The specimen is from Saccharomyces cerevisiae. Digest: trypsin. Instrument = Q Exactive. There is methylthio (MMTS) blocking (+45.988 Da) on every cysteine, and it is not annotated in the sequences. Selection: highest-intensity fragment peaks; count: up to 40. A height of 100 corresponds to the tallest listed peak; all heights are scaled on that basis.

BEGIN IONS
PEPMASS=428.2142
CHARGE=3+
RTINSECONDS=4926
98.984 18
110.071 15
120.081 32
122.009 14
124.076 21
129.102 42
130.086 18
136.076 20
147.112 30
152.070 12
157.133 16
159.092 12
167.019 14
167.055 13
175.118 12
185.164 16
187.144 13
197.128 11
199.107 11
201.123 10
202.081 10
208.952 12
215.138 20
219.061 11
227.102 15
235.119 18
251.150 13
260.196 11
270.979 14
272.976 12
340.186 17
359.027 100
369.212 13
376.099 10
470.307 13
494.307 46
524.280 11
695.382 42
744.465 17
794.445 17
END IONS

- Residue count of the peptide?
  The peptide has 11 residues.

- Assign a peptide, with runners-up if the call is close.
  CPELVSNPHLK
How sure: almost certain

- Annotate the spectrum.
  147.11 (y1 +K), 260.20 (y2 +L), 494.31 (y4 +PH), 695.38 (y6 +SN), 794.45 (y7 +V), 376.10 (b3 +CPE), 129.10 (y1-H2O), 130.09 (y1-NH3), 122.01 (a1), 219.06 (a2), 340.19 (internal PEL), 110.07 (imm. H)

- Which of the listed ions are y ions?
  y1, y2, y4, y6 and y7.

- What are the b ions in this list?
  b3.